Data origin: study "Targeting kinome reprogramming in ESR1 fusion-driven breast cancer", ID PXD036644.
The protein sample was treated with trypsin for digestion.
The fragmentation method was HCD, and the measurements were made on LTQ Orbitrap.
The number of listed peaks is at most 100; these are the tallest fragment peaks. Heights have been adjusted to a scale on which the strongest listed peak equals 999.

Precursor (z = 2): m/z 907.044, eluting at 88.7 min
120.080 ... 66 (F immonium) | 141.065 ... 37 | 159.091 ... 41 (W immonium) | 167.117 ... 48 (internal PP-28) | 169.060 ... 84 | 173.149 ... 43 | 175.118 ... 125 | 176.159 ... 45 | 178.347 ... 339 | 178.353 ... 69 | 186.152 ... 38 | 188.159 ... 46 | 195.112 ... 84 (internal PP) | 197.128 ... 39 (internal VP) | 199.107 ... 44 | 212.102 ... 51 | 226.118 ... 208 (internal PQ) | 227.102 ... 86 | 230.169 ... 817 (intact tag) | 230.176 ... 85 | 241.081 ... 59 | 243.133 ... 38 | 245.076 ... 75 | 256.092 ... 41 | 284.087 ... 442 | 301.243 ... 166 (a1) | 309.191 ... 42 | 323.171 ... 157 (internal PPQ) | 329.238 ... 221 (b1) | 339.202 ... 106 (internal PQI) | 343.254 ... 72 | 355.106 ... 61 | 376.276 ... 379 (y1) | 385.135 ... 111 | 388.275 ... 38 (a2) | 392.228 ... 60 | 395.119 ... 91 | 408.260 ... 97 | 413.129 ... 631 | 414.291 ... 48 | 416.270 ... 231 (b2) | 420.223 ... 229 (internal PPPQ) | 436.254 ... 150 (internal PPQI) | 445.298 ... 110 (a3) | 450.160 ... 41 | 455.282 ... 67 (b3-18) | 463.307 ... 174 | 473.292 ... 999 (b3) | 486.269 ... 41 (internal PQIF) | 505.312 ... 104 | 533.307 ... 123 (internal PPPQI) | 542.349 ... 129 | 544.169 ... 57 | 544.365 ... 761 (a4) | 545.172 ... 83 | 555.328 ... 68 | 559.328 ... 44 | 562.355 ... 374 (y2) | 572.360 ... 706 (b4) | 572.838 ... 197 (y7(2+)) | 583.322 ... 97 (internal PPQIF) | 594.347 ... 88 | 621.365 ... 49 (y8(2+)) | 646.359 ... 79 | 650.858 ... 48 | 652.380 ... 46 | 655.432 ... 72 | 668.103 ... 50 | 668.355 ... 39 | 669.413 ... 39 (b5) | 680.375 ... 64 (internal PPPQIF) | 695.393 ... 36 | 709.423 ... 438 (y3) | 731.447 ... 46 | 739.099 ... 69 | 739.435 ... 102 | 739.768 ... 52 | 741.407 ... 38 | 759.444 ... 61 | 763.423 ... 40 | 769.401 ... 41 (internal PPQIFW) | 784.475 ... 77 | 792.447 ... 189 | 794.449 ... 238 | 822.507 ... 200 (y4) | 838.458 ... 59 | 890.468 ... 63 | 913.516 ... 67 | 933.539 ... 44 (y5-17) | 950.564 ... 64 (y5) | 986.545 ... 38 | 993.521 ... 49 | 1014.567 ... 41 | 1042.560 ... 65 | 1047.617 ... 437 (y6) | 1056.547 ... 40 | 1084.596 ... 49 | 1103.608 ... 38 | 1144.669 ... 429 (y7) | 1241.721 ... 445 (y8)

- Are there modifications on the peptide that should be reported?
  Yes, the following: a TMT 6/10/11-plex tag on the N-terminus and a TMT 6/10/11-plex tag on K12.

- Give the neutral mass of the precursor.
  First m/z − 1.00728, then × 2: 1812.073 Da.

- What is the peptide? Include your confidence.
  (tmt)-VSGVPPPQIFWK(tmt)
Est. probability: 99%

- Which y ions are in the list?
  y1, y2, y3, y4, y5, y6, y7 and y8.

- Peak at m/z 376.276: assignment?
  That peak, m/z 376.276, is y1: the last residue (K), charge 1+.

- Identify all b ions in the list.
  b1, b2, b3, b4 and b5.